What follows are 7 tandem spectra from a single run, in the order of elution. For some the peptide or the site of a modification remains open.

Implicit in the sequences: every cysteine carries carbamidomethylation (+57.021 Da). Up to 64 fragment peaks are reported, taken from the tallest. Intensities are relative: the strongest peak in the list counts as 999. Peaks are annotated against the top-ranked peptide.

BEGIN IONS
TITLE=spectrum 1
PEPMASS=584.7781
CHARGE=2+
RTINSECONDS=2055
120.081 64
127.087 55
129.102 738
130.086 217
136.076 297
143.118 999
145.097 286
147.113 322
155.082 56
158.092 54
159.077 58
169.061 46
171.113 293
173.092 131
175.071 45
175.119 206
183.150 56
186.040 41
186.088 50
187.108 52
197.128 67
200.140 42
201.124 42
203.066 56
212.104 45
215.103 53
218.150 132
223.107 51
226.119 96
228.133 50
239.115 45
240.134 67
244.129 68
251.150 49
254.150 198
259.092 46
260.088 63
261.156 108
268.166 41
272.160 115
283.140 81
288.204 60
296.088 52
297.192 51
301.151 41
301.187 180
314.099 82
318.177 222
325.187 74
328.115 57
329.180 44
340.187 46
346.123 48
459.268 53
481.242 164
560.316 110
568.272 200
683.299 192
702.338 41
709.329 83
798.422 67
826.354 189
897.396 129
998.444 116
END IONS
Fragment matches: y1-H2O 129.102, y1-NH3 130.086, imm(Y) 136.076, a2 143.118, internal TA-CO 145.097, y1 147.113, internal TA-H2O 155.082, b2 171.113, internal TA 173.092, internal DS-CO 175.071, internal AE[+14.0157]-CO 187.108, internal DS 203.066, internal AE[+14.0157] 215.103, y2-NH3 244.129, b3-H2O 254.150, internal E[+14.0157]D 259.092, y2 261.156, b3 272.160, y3-NH3 301.151, y3 318.177, b4-H2O 325.187, internal E[+14.0157]DS-H2O 328.115, internal E[+14.0157]DS 346.123, y4 481.242, y5 568.272, y6 683.299, y7 826.354, y8 897.396, y9 998.444
Potential peptides: {"GITAE[+14.0157]DSYGNK": "fairly confident"}
Mass error: +0.7 ppm | Protein: Galactose/glucose-binding lipoprotein (mglB, Q73KK1)

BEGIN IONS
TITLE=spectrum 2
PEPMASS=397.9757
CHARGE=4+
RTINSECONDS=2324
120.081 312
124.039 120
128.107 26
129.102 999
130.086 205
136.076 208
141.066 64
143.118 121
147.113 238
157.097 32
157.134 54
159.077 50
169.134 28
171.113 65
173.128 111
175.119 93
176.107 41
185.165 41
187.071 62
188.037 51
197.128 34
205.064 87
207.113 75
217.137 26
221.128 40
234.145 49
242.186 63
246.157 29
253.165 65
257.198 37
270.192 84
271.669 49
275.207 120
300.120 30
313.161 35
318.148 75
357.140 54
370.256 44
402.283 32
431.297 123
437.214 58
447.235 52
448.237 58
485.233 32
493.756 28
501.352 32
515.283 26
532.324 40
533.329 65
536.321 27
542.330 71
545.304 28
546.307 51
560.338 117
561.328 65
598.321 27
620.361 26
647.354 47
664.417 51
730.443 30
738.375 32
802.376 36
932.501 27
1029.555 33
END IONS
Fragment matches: y1-H2O 129.102, y1-NH3 130.086, a2 143.118, y1 147.113, b2 171.113, y2-H2O 257.198, y5-H2O(2+) 271.669, y2 275.207, internal PSD 300.120, b3 318.148, internal PSDG 357.140, y4 431.297, y10(2+) 515.283, y5-H2O 542.330, y5 560.338, y7 730.443, y9 932.501, y10 1029.555
Potential peptides: {"LGM[+15.9949]LKPSDGLEGVKK as its M+1 isotope": "confident"}
Protein: Hydro-lyase, tartrate/fumarate family, alpha subunit (TDE_1520, Q73MI8)

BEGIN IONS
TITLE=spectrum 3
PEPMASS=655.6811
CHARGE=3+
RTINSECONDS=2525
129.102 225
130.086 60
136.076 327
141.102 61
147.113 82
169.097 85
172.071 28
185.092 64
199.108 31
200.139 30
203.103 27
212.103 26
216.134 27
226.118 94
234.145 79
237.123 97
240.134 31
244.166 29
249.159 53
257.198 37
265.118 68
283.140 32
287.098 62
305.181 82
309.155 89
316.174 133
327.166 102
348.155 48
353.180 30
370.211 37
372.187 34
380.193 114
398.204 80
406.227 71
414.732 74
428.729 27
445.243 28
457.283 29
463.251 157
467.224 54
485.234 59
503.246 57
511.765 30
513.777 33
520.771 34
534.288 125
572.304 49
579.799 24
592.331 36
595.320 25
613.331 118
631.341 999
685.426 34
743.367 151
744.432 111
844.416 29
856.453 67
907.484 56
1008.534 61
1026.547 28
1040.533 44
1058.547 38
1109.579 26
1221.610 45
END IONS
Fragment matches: b2(2+) 129.102, y1-NH3 130.086, imm(Y) 136.076, internal PA-CO 141.102, y1 147.113, internal PA 169.097, internal GN 172.071, internal TT-H2O 185.092, internal TT 203.103, y2-H2O 216.134, internal PAG 226.118, y2 234.145, internal TY-CO 237.123, b2 257.198, internal TY 265.118, internal N[+0.9840]GN 287.098, y3 305.181, y7(2+) 316.174, internal PAGT 327.166, b7(2+) 372.187, internal PAGTA 398.204, y4 406.227, b8(2+) 428.729, y5-H2O 445.243, y5 463.251, internal PAGTAS 485.234, b10-H2O(2+) 520.771, y6 534.288, b5 572.304, y7-H2O 613.331, y7 631.341, b7 743.367, y8 744.432, b8 856.453, y9 907.484, y10 1008.534, b10-H2O 1040.533, b10 1058.547, y11 1109.579, b11 1221.610
Potential peptides: {"KKEAN[+0.9840]GNITTYIPAGTASK": "fairly confident"}
Mass error: -0.0 ppm | Protein: Outer membrane protein beta-barrel domain-containing protein (TDE_2508, Q73JV3)

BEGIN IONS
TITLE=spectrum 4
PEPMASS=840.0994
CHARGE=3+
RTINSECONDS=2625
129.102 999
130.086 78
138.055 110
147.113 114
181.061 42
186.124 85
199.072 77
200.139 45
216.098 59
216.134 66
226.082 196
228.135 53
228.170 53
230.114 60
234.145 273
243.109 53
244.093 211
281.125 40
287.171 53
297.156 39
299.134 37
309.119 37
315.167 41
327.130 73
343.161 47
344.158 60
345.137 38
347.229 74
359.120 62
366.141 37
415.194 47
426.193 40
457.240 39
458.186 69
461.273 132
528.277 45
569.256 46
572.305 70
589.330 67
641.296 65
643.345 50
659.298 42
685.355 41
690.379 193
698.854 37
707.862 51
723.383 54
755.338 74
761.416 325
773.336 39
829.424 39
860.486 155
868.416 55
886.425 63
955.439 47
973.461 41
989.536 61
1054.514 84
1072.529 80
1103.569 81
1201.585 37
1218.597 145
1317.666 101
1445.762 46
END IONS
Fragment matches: y1-H2O 129.102, y1-NH3 130.086, y1 147.113, internal GK 186.124, internal NI-CO 200.139, a2 216.098, y2-H2O 216.134, b2-H2O 226.082, internal NI 228.135, internal VK 228.170, internal TQ 230.114, y2 234.145, internal QN 243.109, b2 244.093, internal TGK 287.171, internal GKE-H2O 297.156, internal GKE 315.167, b3-H2O 327.130, internal NEV 343.161, internal TQN 344.158, b3 345.137, y3 347.229, internal DNE 359.120, internal ATQN 415.194, internal KVDN 457.240, internal VDNE 458.186, y4 461.273, y5-NH3 572.305, y5 589.330, b6 659.298, y6 690.379, b13-H2O(2+) 698.854, b13(2+) 707.862, y13(2+) 723.383, b7-H2O 755.338, y7 761.416, b7 773.336, y8 860.486, b8-H2O 868.416, b8 886.425, b9 973.461, b10-H2O 1054.514, b10 1072.529, y10 1103.569, y11 1218.597, y12 1317.666, y13 1445.762
Potential peptides: {"ENTGKENISVKVDNEVATQNLSK as its M+1 isotope": "confident"}
Protein: UPF0033 domain-containing protein (TDE_0677, Q73PW8)

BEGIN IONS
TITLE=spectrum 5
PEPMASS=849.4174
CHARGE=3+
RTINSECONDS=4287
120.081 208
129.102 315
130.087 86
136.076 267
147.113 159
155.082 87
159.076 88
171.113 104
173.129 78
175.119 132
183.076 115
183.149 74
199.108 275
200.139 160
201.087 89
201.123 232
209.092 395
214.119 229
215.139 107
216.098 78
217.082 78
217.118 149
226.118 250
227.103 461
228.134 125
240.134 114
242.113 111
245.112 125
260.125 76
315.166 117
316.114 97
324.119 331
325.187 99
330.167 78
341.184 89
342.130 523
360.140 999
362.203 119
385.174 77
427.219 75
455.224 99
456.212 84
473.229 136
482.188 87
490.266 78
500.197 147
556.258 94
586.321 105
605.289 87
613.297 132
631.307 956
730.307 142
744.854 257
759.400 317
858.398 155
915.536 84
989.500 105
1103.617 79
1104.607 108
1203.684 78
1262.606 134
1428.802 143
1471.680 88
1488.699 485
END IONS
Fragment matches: y1-H2O 129.102, y1-NH3 130.087, y1 147.113, internal PG 155.082, internal TG 159.076, internal TV-CO 173.129, internal NL-CO 200.139, internal TV 201.123, internal VN 214.119, internal IT 215.139, internal NT 216.098, internal TD 217.082, a2 217.118, b2-H2O 227.103, internal NL 228.134, internal TGT-H2O 242.113, b2 245.112, internal TGT 260.125, internal TVN 315.166, internal NLP 325.187, internal TDI 330.167, b3-H2O 342.130, b3 360.140, y3 362.203, internal PEGT 385.174, b4 473.229, internal PEGTD 500.197, b5-H2O 556.258, y6-H2O 613.297, y6 631.307, y14(2+) 744.854, y7 759.400, y9 989.500, y12 1262.606, y14-NH3 1471.680, y14 1488.699
Potential peptides: {"[+42.0106]-TTDITGTVNLPEGTDMVKPGDNTK": "tentative"}

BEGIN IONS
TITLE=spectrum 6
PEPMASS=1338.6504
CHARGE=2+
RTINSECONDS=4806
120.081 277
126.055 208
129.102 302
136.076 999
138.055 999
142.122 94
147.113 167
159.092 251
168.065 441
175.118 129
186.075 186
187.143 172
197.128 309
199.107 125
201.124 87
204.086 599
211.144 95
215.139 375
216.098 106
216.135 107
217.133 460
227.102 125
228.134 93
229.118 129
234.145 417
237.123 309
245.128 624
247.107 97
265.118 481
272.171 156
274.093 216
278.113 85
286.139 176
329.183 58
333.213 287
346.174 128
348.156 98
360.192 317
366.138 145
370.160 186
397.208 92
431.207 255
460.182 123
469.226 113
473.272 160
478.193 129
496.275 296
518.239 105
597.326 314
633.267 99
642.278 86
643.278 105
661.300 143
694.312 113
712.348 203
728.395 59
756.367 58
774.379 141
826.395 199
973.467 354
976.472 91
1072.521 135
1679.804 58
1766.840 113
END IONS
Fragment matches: imm(F) 120.081, y1-H2O 129.102, imm(Y) 136.076, y1 147.113, imm(W) 159.092, a2 187.143, b2-H2O 197.128, b2 215.139, y2-H2O 216.135, y2 234.145, y3 333.213, internal TPF 346.174, b3-H2O 360.192, internal PFW 431.207, internal FNDT 478.193, y4 496.275, internal PFWS 518.239, y5 597.326, internal PFWSD 633.267, y6 712.348, y7 826.395, y8 973.467, y16(2+) 976.472, y9 1072.521
Potential peptides: {"ITYTPFWSDTYNLVFNDTYVSK as its M+2 isotope": "leaning", "ITYTPFWSDTYN[+0.9840]LVFNDTYVSK as its M+1 isotope": "doubtful"}
Protein: Peptide ABC transporter, peptide-binding protein OppA (oppA, Q73NT1)

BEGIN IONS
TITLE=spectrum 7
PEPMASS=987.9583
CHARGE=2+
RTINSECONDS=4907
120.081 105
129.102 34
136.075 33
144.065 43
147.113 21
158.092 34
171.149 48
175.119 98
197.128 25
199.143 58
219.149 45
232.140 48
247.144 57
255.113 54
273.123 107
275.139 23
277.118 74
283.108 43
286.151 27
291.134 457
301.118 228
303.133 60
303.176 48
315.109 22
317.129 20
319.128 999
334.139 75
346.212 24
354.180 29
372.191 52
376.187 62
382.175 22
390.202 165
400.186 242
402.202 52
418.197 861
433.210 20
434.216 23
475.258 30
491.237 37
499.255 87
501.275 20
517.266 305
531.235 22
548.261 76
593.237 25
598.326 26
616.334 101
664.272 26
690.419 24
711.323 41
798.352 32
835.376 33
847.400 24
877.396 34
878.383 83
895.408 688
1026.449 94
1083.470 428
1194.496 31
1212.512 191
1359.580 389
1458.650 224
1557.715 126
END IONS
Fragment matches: imm(F) 120.081, imm(Y) 136.075, a1 144.065, y1-NH3 158.092, internal VV-CO 171.149, y1 175.119, internal VV 199.143, internal FV-CO 219.149, y2 232.140, internal FV 247.144, internal FE 277.118, y3-NH3 286.151, a2 291.134, b2-H2O 301.118, y3 303.176, internal GGMA 317.129, b2 319.128, internal FEG 334.139, internal FVV 346.212, internal VFE 376.187, a3 390.202, b3-H2O 400.186, b3 418.197, internal VFEG 433.210, y4 434.216, internal VVFE 475.258, y5 491.237, b4-H2O 499.255, b4 517.266, y6-NH3 531.235, y6 548.261, internal PSYGGM 593.237, b5-H2O 598.326, b5 616.334, y7 711.323, y8 798.352, y9-H2O 877.396, y9-NH3 878.383, y9 895.408, y10 1026.449, y11 1083.470, y12-H2O 1194.496, y12 1212.512, y13 1359.580, y14 1458.650, y15 1557.715
Potential peptides: {"[+42.0106]-EFVVVFEGMPSYGGMAGR": "leaning"}

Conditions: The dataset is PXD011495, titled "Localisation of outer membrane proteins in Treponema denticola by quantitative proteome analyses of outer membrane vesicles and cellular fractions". Taxon: Treponema denticola ATCC 35405. Sample conditions: strain: ATCC 35405. Proteolysis: trypsin. The data come from Q Exactive.